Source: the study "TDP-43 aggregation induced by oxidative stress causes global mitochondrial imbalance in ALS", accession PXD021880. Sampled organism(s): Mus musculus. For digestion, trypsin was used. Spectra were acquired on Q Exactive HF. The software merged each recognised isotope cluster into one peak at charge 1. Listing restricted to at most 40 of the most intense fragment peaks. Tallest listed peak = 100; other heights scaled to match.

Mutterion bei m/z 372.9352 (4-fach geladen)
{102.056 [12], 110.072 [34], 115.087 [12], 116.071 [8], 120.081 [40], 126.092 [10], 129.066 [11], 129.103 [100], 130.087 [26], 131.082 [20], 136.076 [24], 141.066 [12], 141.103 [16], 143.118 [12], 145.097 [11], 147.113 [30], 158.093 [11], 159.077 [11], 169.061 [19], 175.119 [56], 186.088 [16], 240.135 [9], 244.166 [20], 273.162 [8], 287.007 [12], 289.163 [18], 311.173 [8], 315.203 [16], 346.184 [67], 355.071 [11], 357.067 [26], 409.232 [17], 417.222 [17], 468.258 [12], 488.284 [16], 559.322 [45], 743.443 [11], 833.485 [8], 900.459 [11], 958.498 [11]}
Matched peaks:
y1 +R	175.119
y2 +N	289.163
y3 +G	346.184
y4 +A	417.222
b4	468.258
b8	900.459
y1-NH3	158.093
immonium E	102.056
immonium H	110.072
immonium F	120.081
Best candidate: KTTHFVEGGDAGNR
Match confidence: probable
Close rivals: none close
Mods: none; Monoisotopic mass: 1487.7117 Da; Error: -0.0 ppm; Share of listed intensity explained: 33%; Bonds covered: 6 of 13; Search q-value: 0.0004; Source protein: Large ribosomal subunit protein uL30 (Rpl7, P14148); Residues: 245-258; Taxon: Mus musculus